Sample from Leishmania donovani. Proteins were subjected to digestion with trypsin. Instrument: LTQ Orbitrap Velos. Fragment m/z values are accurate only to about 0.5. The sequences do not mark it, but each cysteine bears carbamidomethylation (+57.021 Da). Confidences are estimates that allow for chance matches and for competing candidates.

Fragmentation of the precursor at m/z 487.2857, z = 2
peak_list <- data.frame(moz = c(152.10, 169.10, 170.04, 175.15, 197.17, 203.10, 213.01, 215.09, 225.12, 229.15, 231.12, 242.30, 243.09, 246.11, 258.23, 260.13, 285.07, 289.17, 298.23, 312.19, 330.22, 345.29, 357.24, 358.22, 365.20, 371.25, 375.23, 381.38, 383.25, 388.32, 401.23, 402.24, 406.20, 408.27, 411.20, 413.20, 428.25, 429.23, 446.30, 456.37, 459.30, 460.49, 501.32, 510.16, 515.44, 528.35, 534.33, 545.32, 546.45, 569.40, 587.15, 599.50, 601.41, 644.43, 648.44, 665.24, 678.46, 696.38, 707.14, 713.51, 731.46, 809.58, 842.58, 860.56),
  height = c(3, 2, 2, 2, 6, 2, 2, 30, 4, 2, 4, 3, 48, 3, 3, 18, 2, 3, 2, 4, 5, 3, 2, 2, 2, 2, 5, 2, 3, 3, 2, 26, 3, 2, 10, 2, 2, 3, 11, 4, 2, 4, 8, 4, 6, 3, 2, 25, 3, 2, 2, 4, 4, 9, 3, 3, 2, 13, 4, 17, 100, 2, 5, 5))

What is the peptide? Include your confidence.
1. LESVVADLK (prob. 99%)

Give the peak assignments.
y7: 731.46
b2: 243.09
a2: 215.09
y5: 545.32
y2: 260.13
y7-H2O: 713.51
b7-H2O: 696.38
y4: 446.30
b4-H2O: 411.20
y6: 644.43
y8-H2O: 842.58
b3: 330.22
y3: 375.23
y8: 860.56
b2-H2O: 225.12
b3-H2O: 312.19
b6: 599.50
y5 iso1: 546.45
y2-H2O: 242.30
y4-H2O: 428.25
a4: 401.23

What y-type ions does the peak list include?
y2, y3, y4, y5, y6, y7 and y8.